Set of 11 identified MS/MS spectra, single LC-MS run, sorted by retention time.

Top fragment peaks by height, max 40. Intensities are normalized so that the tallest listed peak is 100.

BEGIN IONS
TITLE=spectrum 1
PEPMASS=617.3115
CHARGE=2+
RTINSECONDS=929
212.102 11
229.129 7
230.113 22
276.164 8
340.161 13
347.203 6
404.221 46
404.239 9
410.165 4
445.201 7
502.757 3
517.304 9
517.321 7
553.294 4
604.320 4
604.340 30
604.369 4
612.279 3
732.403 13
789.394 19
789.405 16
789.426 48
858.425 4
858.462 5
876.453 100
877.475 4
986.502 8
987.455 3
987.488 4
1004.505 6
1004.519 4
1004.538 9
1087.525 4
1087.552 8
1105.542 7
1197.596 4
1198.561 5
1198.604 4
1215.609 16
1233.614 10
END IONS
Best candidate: GATQSGQSIGATR
Certainty: very high
Close rivals: -
Precursor mass error: -2.0 ppm
Peaks accounted for: 212.102 = b_3-H2O; 230.113 = b_3; 276.164 = y_2; 340.161 = b_4-H2O; 347.203 = y_3; 404.221 = y_4; 445.201 = b_5; 502.757 = y_10 2+; 517.304 = y_5; 553.294 = y_11 2+; 604.340 = y_6; 612.279 = b_7-H2O; 732.403 = y_7; 789.426 = y_8; 876.453 = y_9; 986.502 = y_10-H2O; 987.488 = y_10-NH3; 1004.519 = y_10; 1087.552 = y_11-H2O; 1105.542 = y_11; 1233.614 = precursor

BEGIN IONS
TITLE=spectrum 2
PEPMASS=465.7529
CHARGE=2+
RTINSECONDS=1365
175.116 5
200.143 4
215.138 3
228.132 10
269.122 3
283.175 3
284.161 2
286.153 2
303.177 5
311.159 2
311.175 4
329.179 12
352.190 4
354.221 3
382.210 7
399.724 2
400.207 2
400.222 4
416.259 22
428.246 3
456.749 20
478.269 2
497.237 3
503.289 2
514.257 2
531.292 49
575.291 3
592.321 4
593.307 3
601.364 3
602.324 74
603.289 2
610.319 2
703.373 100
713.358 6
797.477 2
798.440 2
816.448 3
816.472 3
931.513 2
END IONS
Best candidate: GGLTADLQR
Certainty: very high
Close rivals: -
Precursor mass error: -1.9 ppm
Peaks accounted for: 175.116 = y_1; 200.143 = a_3; 215.138 = internal LT; 228.132 = b_3; 286.153 = y_2-NH3; 303.177 = y_2; 311.175 = b_4-H2O; 329.179 = b_4; 352.190 = y_6 2+; 382.210 = b_5-H2O; 399.724 = y_7-H2O 2+; 400.222 = b_5; 416.259 = y_3; 428.246 = y_8-H2O 2+; 456.749 = precursor-H2O 2+; 497.237 = b_6-H2O; 514.257 = y_4-NH3; 531.292 = y_4; 602.324 = y_5; 610.319 = b_7-H2O; 703.373 = y_6; 798.440 = y_7-H2O; 816.448 = y_7

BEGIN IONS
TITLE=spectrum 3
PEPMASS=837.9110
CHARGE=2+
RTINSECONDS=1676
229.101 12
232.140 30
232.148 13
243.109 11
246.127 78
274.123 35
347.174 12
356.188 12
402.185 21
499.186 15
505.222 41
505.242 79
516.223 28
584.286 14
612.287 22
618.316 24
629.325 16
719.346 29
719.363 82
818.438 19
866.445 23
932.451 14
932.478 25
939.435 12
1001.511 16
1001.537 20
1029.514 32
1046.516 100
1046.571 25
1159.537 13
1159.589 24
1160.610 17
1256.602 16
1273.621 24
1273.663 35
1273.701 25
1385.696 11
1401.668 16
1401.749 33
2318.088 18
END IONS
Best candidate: C[Carbamidomethyl]LQNLNNVTIGTDGR
Certainty: very high
Close rivals: -
Precursor mass error: -4.8 ppm
Peaks accounted for: 232.140 = y_2; 243.109 = internal QN; 246.127 = a_2; 274.123 = b_2; 347.174 = y_3; 402.185 = b_3; 505.242 = y_5; 516.223 = b_4; 612.287 = b_5-NH3; 618.316 = y_6; 719.363 = y_7; 818.438 = y_8; 932.478 = y_9; 939.435 = b_8-NH3; 1029.514 = y_10-NH3; 1046.516 = y_10; 1159.589 = y_11; 1256.602 = y_12-NH3; 1273.663 = y_12

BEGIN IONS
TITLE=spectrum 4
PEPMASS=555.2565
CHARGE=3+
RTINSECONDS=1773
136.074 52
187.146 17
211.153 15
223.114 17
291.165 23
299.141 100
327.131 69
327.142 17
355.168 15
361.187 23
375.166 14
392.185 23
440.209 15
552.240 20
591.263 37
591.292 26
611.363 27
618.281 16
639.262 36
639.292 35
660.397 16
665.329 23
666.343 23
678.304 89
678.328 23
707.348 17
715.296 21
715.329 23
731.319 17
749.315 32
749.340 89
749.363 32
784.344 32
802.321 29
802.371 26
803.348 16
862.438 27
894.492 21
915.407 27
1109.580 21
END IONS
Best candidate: YSPSGFYIASGDQSGK
Certainty: high
Close rivals: -
Precursor mass error: -2.9 ppm
Peaks accounted for: 136.074 = Imm-Y; 291.165 = y_3; 552.240 = internal PSGFY; 591.263 = y_6; 665.329 = internal PSGFYI; 678.304 = y_7; 707.348 = y_14 2+; 731.319 = y_8-H2O; 749.340 = y_8; 784.344 = b_7-H2O; 862.438 = y_9; 915.407 = b_8

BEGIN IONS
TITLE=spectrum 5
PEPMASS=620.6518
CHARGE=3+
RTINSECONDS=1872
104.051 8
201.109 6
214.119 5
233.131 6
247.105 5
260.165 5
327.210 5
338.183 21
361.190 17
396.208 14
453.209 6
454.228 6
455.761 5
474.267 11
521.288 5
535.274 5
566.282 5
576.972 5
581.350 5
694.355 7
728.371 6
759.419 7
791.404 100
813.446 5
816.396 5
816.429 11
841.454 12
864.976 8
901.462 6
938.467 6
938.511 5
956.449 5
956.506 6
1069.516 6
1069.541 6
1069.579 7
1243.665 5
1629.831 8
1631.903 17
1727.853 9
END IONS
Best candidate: MPPYKGPNAIPGALDYR
Certainty: high
Close rivals: -
Precursor mass error: -3.4 ppm
Peaks accounted for: 104.051 = Imm-M; 201.109 = a_2; 338.183 = y_2; 396.208 = y_7 2+; 453.209 = y_3; 454.228 = internal PGALD; 535.274 = b_10 2+; 576.972 = y_16 3+; 694.355 = y_6; 791.404 = y_7; 816.429 = y_15 2+; 938.467 = b_9-H2O; 956.449 = b_9; 1069.541 = b_10; 1243.665 = y_12

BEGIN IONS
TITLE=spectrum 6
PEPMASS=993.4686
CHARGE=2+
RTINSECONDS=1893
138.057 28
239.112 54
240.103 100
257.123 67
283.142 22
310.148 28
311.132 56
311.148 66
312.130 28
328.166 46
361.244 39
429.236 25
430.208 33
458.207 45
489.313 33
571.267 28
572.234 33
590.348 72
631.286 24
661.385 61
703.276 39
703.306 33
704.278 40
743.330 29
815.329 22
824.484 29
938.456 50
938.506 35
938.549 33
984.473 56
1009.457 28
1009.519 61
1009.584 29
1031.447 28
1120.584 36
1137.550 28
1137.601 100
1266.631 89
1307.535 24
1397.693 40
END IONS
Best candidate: QQAFNMEQANYATQTLK
Certainty: very high
Close rivals: -
Precursor mass error: -4.3 ppm
Peaks accounted for: 239.112 = b_2-H2O; 257.123 = b_2; 310.148 = b_3-H2O; 311.132 = b_3-NH3; 328.166 = b_3; 361.244 = y_3; 458.207 = b_4-NH3; 489.313 = y_4; 571.267 = b_5-H2O; 590.348 = y_5; 661.385 = y_6; 703.276 = b_6-NH3; 938.506 = y_8; 984.473 = precursor-H2O 2+; 1009.519 = y_9; 1120.584 = y_10-NH3; 1137.601 = y_10; 1266.631 = y_11; 1307.535 = b_11-H2O; 1397.693 = y_12

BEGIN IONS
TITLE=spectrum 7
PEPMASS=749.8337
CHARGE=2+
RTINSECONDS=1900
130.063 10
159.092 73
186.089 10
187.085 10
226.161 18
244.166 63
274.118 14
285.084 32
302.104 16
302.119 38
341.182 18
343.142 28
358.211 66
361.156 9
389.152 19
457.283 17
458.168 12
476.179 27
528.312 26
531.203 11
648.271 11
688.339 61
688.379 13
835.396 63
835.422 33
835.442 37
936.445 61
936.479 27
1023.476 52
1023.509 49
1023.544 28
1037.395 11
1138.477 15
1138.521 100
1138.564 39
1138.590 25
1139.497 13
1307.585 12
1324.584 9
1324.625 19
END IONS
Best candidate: SSWDSTFC[Carbamidomethyl]AVNPK
Certainty: very high
Close rivals: -
Precursor mass error: -2.0 ppm
Peaks accounted for: 159.092 = Imm-W; 244.166 = y_2; 274.118 = internal SW; 341.182 = y_3-NH3; 343.142 = b_3-H2O; 358.211 = y_3; 361.156 = b_3; 457.283 = y_4; 458.168 = b_4-H2O; 476.179 = b_4; 528.312 = y_5; 688.339 = y_6; 835.422 = y_7; 936.445 = y_8; 1023.509 = y_9; 1138.521 = y_10; 1307.585 = y_11-NH3; 1324.584 = y_11

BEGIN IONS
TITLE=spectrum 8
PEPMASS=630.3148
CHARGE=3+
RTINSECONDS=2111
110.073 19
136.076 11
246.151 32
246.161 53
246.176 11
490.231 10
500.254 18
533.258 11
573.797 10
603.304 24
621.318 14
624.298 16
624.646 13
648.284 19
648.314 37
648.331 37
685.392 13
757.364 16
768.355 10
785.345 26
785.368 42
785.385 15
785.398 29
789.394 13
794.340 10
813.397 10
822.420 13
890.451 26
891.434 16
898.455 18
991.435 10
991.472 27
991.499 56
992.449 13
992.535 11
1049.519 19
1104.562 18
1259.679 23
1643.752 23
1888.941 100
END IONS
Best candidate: RETFNHLTTWLEDAR
Certainty: very high
Close rivals: -
Precursor mass error: -0.1 ppm
Peaks accounted for: 110.073 = Imm-H; 490.231 = y_4; 500.254 = b_8 2+; 603.304 = y_5; 621.318 = y_10 2+; 624.646 = precursor-NH3 3+; 648.314 = b_5; 768.355 = b_6-NH3; 785.368 = b_6; 789.394 = y_6; 813.397 = b_13-H2O 2+; 890.451 = y_7; 898.455 = b_7; 991.472 = y_8; 1104.562 = y_9; 1643.752 = b_13; 1888.941 = precursor

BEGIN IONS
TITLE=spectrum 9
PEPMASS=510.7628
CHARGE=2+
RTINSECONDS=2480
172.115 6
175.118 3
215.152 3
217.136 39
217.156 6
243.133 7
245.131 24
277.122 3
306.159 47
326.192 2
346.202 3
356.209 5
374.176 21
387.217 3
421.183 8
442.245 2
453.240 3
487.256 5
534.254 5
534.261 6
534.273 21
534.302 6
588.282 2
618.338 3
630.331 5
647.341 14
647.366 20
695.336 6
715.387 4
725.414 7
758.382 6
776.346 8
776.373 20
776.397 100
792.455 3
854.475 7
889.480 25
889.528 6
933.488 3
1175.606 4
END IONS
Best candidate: MLELLDMR
Certainty: very high
Close rivals: -
Precursor mass error: -3.3 ppm
Peaks accounted for: 175.118 = y_1; 217.136 = a_2; 243.133 = internal LE; 245.131 = b_2; 306.159 = y_2; 374.176 = b_3; 421.183 = y_3; 487.256 = b_4; 534.273 = y_4; 630.331 = y_5-NH3; 647.366 = y_5; 758.382 = y_6-H2O; 776.397 = y_6; 889.480 = y_7

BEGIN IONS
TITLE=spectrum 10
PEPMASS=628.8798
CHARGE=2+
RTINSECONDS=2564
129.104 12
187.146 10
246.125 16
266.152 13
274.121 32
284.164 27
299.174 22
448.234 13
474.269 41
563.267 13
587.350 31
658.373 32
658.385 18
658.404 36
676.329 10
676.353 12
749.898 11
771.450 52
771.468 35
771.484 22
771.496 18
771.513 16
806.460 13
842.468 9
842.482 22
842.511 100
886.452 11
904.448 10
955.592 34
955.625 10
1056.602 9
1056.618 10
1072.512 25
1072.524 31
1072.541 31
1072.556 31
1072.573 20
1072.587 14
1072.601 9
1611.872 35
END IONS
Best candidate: LSTIALALGIER
Certainty: very high
Close rivals: -
Precursor mass error: -3.9 ppm
Peaks accounted for: 284.164 = b_3-H2O; 474.269 = y_4; 587.350 = y_5; 658.385 = y_6; 771.468 = y_7; 842.511 = y_8; 955.592 = y_9

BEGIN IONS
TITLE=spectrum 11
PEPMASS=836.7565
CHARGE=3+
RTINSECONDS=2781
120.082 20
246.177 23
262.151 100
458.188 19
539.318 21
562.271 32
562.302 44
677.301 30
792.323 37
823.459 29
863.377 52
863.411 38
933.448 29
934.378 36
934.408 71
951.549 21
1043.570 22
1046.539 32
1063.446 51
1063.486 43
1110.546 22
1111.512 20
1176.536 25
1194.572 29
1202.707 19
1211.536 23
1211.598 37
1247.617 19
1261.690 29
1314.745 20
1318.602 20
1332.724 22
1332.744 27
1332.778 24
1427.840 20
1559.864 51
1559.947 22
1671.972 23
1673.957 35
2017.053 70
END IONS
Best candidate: KPLSQIFTQFAALEAADDGSGDVK
Certainty: high
Close rivals: -
Precursor mass error: -2.7 ppm
Peaks accounted for: 120.082 = Imm-F; 246.177 = y_2; 539.318 = internal PLSQI; 562.271 = y_6; 677.301 = y_7; 792.323 = y_8; 823.459 = b_15 2+; 863.377 = y_9; 934.408 = y_10; 1043.570 = b_9; 1063.446 = y_11; 1176.536 = y_12; 1261.690 = b_11; 1314.745 = b_12-H2O; 1318.602 = y_14; 1332.724 = b_12

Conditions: Descriptive proteome analysis of the venom of the wasp Vespa mandarinia, alongside peptidome and metabolome analyses, to catalogue venom proteins, toxic peptides and bioactive metabolites. This dataset has a single proteomics run and no comparison groups. Recorded for this sample: organism: Vespa mandarinia; material: venom sac (female wasp); extract: acetone-precipitated protein, SDS-PAGE in-gel tryptic digest. Protein digestion was performed with trypsin. MS used: TripleTOF 5600+.